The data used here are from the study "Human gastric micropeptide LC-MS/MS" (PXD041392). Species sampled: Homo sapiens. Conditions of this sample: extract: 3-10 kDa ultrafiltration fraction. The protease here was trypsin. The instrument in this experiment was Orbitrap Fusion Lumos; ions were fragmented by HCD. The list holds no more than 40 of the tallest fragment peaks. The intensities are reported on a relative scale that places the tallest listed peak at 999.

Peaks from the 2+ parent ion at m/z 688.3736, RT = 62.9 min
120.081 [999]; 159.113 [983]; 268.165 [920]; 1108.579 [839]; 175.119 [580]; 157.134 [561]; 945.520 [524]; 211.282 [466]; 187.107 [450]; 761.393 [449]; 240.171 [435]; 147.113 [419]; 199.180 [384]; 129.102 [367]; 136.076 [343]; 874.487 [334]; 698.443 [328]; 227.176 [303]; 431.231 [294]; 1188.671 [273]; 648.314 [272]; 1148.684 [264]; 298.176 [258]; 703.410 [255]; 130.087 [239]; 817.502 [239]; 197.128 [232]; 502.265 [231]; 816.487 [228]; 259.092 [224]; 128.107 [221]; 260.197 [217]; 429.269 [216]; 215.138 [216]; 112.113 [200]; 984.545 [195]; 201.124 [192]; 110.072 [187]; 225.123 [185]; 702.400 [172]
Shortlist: {"(+26)-LQYAIISEAWR": 0.85}
Modifications: an acetaldehyde adduct on the N-terminus; Monoisotopic mass: 1374.7296 Da; Error: +2.2 ppm; Intensity explained: 37%; Backbone bonds with an ion: 6 of 10
Fragment annotation: 112.113 a1 | 136.076 Y immonium | 175.119 y1 | 240.171 a2 | 268.165 b2 | 431.231 b3 | 502.265 b4 | 648.314 y5 | 761.393 y6 | 874.487 y7 | 945.520 y8 | 1108.579 y9